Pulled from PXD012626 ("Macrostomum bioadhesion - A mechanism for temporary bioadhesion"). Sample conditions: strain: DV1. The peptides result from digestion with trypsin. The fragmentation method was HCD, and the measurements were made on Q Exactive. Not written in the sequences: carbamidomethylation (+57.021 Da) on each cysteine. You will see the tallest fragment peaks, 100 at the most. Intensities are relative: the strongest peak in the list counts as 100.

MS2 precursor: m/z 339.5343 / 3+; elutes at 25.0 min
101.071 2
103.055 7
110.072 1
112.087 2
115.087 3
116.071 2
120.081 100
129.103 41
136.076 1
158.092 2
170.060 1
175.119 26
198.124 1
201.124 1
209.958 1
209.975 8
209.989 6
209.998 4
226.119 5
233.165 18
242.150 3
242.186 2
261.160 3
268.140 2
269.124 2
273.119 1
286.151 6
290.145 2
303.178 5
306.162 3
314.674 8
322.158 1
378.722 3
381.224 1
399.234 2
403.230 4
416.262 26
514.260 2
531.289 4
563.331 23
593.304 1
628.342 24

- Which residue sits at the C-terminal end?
  Arginine, written R.

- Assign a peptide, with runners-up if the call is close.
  {"FLKPQIDR": "99%"}

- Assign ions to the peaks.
  y1 = 175.119, y2 = 290.145, y3 = 403.230, y4 = 531.289, y5 = 628.342, y5++ = 314.674, y6++ = 378.722, b2 = 261.160, y1-NH3 = 158.092, y2-NH3 = 273.119, y4-NH3 = 514.260, y5-NH3++ = 306.162, a2 = 233.165, internal PQ-CO = 198.124, internal PQ = 226.119, internal QI = 242.150, internal LK = 242.186, immonium Q = 101.071, immonium R-NH3 = 112.087, immonium F = 120.081

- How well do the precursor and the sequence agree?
  The error is -0.4 ppm relative to the theoretical m/z of 339.5344.

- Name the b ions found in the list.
  b2.

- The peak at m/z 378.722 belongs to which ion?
  The signal at m/z 378.722 is annotated y6++: the last 6 residues (KPQIDR), charge 2+.